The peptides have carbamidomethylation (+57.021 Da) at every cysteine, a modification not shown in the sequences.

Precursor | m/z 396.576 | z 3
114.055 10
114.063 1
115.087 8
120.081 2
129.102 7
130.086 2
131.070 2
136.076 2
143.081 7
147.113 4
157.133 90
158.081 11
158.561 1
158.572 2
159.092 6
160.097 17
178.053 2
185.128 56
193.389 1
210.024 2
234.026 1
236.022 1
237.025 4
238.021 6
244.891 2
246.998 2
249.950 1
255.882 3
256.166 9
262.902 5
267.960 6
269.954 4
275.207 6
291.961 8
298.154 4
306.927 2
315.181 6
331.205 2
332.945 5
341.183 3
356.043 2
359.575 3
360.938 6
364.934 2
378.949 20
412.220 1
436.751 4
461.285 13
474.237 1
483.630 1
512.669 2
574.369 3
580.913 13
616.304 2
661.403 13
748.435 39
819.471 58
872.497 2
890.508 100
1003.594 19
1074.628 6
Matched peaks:
115.087	int AA-28
129.102	y1-18
130.086	y1-17
143.081	int AA
147.113	y1
157.133	a2
159.092	imm W
185.128	b2
256.166	int AIA
275.207	y2
315.181	int WK
331.205	y5^2
436.751	y8-18^2
461.285	y3
474.237	int SSLW
574.369	y4
661.403	y5
748.435	y6
819.471	y7
872.497	y8-18
890.508	y8
1003.594	y9
1074.628	y10
Top candidate: LAIAASSLWKK
P(correct): 0.99
Other candidates: none found
Chemical formula: C56H94N14O14 | Calculated mass: 1186.7074 Da | Bonds covered: 10 of 10 | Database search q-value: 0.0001 | From protein: Periplasmic oligopeptide-binding protein OppA (oppA, P23843) | Residues: 400-410 | Measured neutral mass: 1186.706 Da | Order not fixed by the main ion series: none

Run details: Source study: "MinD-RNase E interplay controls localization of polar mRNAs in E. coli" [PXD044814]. Sample origin: Escherichia coli. Sample conditions: strain: chi1488 (minicell-producing); material: minicells (cell poles); extract: anti-GFP pull-down of MS2-GFP-bound RNA, on-bead tryptic digest. The protease used was trypsin. Which instrument? Q Exactive Plus. Fragments with a clear isotope pattern were recalculated as singly charged ions.